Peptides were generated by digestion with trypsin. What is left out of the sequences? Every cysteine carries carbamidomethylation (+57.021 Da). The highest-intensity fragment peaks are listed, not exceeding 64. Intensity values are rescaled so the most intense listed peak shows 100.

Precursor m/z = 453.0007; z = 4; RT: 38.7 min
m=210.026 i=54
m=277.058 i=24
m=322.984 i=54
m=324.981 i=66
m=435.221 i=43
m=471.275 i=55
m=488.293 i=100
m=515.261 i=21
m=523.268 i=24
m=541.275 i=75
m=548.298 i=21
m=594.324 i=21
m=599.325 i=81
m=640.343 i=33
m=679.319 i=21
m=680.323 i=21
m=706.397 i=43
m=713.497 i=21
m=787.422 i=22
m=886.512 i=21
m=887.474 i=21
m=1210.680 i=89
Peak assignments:
m/z 435.221: y8-NH3 2+
m/z 471.275: b4
m/z 523.268: y5-H2O
m/z 541.275: y5
m/z 548.298: y10-H2O 2+
m/z 599.325: b5
m/z 640.343: y6
m/z 787.422: y7
m/z 1210.680: y11
Rank 1: RLSNQPNLVFVGEHAK
Probability: 0.90
Molecular formula: C80H129N25O23
Mass error: +2.4 ppm
Backbone bonds with an ion: 5 of 15
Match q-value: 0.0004
Precursor neutral mass: 1807.974 Da